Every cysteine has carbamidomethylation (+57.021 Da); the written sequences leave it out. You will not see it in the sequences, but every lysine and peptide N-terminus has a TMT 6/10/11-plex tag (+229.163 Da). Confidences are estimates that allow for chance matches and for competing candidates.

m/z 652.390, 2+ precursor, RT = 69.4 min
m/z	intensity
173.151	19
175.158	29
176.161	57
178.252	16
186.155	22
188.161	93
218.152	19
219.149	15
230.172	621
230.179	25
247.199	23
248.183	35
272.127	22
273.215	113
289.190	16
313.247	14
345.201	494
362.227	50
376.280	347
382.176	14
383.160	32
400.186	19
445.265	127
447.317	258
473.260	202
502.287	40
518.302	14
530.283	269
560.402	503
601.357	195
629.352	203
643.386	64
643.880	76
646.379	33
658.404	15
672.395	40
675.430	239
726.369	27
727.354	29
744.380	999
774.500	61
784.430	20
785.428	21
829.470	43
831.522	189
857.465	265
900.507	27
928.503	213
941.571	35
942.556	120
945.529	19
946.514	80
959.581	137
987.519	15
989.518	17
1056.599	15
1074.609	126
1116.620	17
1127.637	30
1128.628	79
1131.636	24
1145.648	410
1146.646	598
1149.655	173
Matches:
#1 DQGVDLAK (firm)
Modified residues: only the fixed ones; Formula: C51[13C]8H100N12[15N]2O18; Calculated mass: 1302.7549 Da; Intensity explained: 72%; Backbone bonds with an ion: 7 of 7; Protein: Chaperone protein DnaK (dnaK, B8FUN4); Residues: 218-225; Measured neutral mass: 1302.765 Da; Order taken from the database: none
What each peak is:
- 376.280: y1
- 447.317: y2
- 560.402: y3
- 675.430: y4
- 774.500: y5
- 831.522: y6
- 959.581: y7
- 345.201: b1
- 473.260: b2
- 530.283: b3
- 629.352: b4
- 744.380: b5
- 857.465: b6
- 928.503: b7
- 658.404: y4-NH3
- 941.571: y7-H2O
- 942.556: y7-NH3
- 726.369: b5-H2O
- 727.354: b5-NH3
- 445.265: a2
- 502.287: a3
- 601.357: a4
- 829.470: a6
- 900.507: a7
- 643.386: prec-H2O++
- 643.880: prec-NH3++
- 272.127: int GVD
- 400.186: int QGVD
- 230.172: cleaved tag

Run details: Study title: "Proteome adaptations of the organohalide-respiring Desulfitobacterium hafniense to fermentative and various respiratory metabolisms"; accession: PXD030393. Material from Desulfitobacterium hafniense DCB-2 was analysed. Conditions of this sample: strain: DCB-2; material: cells; extract: OFF-Gel peptide fraction; fraction: 01. The proteins were cleaved with trypsin. Instrument = Orbitrap Fusion Lumos; fragmentation = HCD.